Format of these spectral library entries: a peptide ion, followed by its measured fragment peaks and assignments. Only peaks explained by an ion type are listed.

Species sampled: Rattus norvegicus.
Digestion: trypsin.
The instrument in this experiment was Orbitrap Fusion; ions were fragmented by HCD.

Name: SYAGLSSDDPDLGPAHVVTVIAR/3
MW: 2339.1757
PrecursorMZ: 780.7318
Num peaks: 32
110.072 9 imm. H
136.076 13 imm. Y
143.118 6 internal GL-28
171.113 15 internal GL
175.119 14 y1
201.122 10 internal LS
223.108 59 a2
246.155 6 y2
251.103 47 b2
258.144 6 internal GLS
322.139 12 b3
361.148 9 b4-18
379.161 21 b4
474.235 9 b5-18
531.822 10 y10^2+
559.352 7 y5
616.876 20 y12^2+
722.916 100 y14^2+
757.491 9 y7
837.946 16 y16^2+
872.450 7 y17-18^2+
881.458 36 y17^2+
894.553 6 y8
915.965 6 y18-18^2+
916.452 8 y18-17^2+
924.972 96 y18^2+
981.517 14 y19^2+
1010.024 26 y20^2+
1045.541 19 y21^2+
1062.642 23 y10
1119.668 29 y11
1444.810 8 y14
Chance of being right: 0.99

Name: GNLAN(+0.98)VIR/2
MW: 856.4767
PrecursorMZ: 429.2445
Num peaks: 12
155.045 14 b2-17
172.072 72 b2
175.119 15 y1
185.130 7 internal LA
257.159 7 a3
268.129 7 b3-17
285.156 11 b3
288.203 11 y2
387.272 31 y3
502.297 84 y4
573.333 100 y5
686.420 44 y6
Chance of being right: 0.99